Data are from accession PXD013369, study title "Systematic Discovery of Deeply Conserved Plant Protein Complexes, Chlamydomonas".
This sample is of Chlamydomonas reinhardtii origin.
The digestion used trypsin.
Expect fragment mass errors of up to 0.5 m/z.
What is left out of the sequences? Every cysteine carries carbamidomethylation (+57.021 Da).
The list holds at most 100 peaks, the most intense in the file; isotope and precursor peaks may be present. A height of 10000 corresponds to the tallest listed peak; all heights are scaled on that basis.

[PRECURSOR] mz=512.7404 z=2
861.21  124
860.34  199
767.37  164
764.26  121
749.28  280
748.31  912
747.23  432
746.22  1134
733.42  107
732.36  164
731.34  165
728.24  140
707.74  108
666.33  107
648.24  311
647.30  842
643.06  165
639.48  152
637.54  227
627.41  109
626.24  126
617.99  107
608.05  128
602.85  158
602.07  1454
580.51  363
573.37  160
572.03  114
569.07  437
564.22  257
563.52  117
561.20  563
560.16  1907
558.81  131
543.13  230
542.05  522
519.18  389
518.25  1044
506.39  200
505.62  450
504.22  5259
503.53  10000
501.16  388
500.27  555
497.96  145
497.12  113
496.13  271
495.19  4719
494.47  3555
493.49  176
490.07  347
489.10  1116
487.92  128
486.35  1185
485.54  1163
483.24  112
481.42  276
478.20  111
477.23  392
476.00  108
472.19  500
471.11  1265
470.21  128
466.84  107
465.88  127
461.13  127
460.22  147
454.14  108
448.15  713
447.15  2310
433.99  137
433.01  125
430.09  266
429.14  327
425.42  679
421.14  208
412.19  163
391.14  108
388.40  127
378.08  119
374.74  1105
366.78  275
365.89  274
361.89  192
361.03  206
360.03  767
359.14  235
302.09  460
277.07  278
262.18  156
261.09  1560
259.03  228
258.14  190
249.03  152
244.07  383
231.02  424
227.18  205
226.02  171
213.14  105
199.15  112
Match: EFTEAWNK
Probability correct: 99%
PTMs: none
Elemental formula: C47H65N11O15
Explained intensity: 44%
Cleavages seen: 5 of 7
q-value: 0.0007
Precursor neutral mass: 1023.466 Da
Residues whose order the peaks leave open: E1-F2, N7-K8
Fragment matches:
261.09	y2
447.15	y3
518.25	y4
647.30	y5
748.31	y6
374.74	y6(2+)
277.07	b2
244.07	y2-17
429.14	y3-18
259.03	b2-18
360.03	b3-18
489.10	b4-18
560.16	b5-18
746.22	b6-18
503.53	precursor-18(2+)
361.03	b3-18 iso1
490.07	b4-18 iso1
519.18	y4 iso1
561.20	b5-18 iso1
648.24	y5 iso1
747.23	b6-18 iso1
749.28	y6 iso1